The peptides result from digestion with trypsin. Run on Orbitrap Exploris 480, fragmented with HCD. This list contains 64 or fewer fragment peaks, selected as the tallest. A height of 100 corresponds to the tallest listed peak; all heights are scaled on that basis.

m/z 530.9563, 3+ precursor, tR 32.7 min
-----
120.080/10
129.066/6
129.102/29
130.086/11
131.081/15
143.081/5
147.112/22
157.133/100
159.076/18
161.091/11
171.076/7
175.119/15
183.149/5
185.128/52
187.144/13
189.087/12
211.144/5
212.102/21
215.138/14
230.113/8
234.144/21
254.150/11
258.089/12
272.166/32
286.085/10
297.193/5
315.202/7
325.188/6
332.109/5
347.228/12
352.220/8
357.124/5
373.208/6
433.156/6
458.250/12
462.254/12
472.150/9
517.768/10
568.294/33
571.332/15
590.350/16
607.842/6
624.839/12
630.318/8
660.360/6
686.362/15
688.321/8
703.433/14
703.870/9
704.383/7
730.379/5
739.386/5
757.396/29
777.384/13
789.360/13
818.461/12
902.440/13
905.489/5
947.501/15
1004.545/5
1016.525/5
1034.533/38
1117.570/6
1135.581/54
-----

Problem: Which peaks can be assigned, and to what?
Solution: 147.112 -> y1 +K; 234.144 -> y2 +S; 347.228 -> y3 +I; 462.254 -> y4 +D; 590.350 -> y5 +K; 703.433 -> y6 +L; 352.220 -> y6 2+; 818.461 -> y7 +D; 947.501 -> y8 +E; 1034.533 -> y9 +S; 517.768 -> y9 2+; 1135.581 -> y10 +T; 568.294 -> y10 2+; 624.839 -> y11 2+ +I; 660.360 -> y12 2+ +A; 703.870 -> y13 2+ +S; 739.386 -> y14 2+ +A; 185.128 -> b2 +LA; 129.102 -> y1-H2O; 130.086 -> y1-NH3; 1016.525 -> y9-H2O; 1117.570 -> y10-H2O; 730.379 -> y14-H2O 2+; 254.150 -> b3-H2O; 325.188 -> b4-H2O; 157.133 -> a2; 131.081 -> internal AS-CO; 159.076 -> internal AS; 161.091 -> internal TS-CO; 171.076 -> internal TS-H2O; 187.144 -> internal IT-CO; 189.087 -> internal TS; 212.102 -> internal ASA-H2O; 215.138 -> internal IT; 230.113 -> internal ASA; 332.109 -> internal SED; 373.208 -> internal SAIT; 433.156 -> internal TSED

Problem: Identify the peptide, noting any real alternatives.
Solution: LASAITSEDLKDISK
ID confidence: confident